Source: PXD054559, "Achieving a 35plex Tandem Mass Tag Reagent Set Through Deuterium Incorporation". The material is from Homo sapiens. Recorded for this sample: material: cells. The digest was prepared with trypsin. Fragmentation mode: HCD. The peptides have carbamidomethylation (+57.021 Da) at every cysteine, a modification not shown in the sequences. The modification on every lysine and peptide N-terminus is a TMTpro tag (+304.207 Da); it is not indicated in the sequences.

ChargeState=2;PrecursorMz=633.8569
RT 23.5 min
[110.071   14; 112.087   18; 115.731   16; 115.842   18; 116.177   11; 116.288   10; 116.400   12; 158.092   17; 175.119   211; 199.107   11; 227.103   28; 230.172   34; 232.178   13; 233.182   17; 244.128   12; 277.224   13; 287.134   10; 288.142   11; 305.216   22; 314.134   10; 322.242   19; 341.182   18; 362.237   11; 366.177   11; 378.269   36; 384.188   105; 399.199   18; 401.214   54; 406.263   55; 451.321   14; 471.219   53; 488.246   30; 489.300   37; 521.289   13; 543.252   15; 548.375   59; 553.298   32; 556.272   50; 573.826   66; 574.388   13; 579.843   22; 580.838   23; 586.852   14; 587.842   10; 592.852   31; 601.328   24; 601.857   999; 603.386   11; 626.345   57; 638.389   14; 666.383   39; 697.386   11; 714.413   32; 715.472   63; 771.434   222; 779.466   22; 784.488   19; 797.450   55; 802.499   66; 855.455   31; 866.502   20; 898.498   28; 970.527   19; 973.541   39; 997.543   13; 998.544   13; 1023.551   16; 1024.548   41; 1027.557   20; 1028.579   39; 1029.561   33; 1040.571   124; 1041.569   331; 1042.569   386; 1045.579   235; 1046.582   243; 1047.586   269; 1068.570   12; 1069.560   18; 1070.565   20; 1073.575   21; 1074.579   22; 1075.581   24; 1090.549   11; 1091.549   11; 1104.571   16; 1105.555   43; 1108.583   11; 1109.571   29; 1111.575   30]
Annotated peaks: 601.857 is parent-CH4SO 2+ | 175.119 is y1 | 384.188 is y3-NH3 | 802.499 is b5-CH4SO | 715.472 is b4-CH4SO | 797.450 is y7-CH4SO | 406.263 is b1 | 401.214 is y3 | 471.219 is y4-NH3 | 666.383 is b3 | 489.300 is b2-CH4SO | 378.269 is a1 | 553.298 is b2 | 714.413 is y6 | 488.246 is y4 | 601.328 is y5 | 1075.581 is b7-H2O isotope | 1074.579 is b7-H2O | 779.466 is b4 | 305.216 is cleaved tag | 866.502 is b5 | 112.087 is R-NH3 immonium | 158.092 is y1-NH3 | 638.389 is a3 | 697.386 is y6-NH3 | 287.134 is y2-NH3
Likeliest peptide: TM[Oxidation]IISPER
ID confidence: confident
Not ruled out: nothing close
Theoretical neutral mass: 1265.6974 Da
Intensity explained: 40%
Backbone bonds with an ion: 6 of 7
Taxon: Homo sapiens
Neutral mass: 1265.699 Da